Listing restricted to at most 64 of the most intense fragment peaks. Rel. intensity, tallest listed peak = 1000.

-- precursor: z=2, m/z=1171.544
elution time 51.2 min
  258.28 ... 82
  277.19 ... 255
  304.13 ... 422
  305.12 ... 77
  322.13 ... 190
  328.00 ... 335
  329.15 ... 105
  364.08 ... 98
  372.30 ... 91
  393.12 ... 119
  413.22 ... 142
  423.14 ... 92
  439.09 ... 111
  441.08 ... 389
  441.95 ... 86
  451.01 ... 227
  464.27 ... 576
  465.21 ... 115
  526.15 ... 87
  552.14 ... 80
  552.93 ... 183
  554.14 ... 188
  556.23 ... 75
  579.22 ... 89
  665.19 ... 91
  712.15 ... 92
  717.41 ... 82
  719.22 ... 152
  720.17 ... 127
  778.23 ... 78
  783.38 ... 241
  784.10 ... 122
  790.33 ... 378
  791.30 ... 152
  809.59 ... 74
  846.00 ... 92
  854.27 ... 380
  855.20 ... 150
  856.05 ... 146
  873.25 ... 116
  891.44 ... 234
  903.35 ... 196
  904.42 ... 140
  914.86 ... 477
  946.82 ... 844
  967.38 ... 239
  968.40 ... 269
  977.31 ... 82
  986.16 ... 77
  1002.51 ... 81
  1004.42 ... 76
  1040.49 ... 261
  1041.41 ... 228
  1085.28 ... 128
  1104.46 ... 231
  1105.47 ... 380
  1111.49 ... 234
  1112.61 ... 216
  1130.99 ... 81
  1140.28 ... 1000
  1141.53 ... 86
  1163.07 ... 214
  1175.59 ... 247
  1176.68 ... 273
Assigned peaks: 393.12 [y3 +FAR], 464.27 [y4 +A], 579.22 [y5 +D], 783.38 [y7 +GM(ox)], 854.27 [y8 +A], 967.38 [y9 +I], 1104.46 [y10 +H], 552.93 [y10(2+)], 1175.59 [y11 +A], 946.82 [y17(2+)], 322.13 [b3 +SSF], 451.01 [b4 +E], 778.23 [b7 +PDD], 891.44 [b8 +L], 1004.42 [b9 +I], 304.13 [b3-18], 873.25 [b8-18], 423.14 [a4], 465.21 [y4 M+1], 855.20 [y8 M+1]
What it could be:
* SSFEPDDLIYAHIAGM(ox)DAFAR, probability 99%
Modifications: oxidation on M16; Calculated mass: 2341.0685 Da; Share of listed intensity explained: 37%; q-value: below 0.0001; Protein match: Xylose isomerase (xylA, P0CI80); Residues: 351-371; Order not shown by the fragments: S1-F3, P5-D7, G15-M16, F19-R21

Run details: The sample was obtained from Bacillus subtilis subsp. subtilis NCIB 3610 = ATCC 6051 = DSM 10. Enzyme used for proteolysis: trypsin. Spectra were acquired by HCD fragmentation. Fragment tolerance: 0.5 m/z.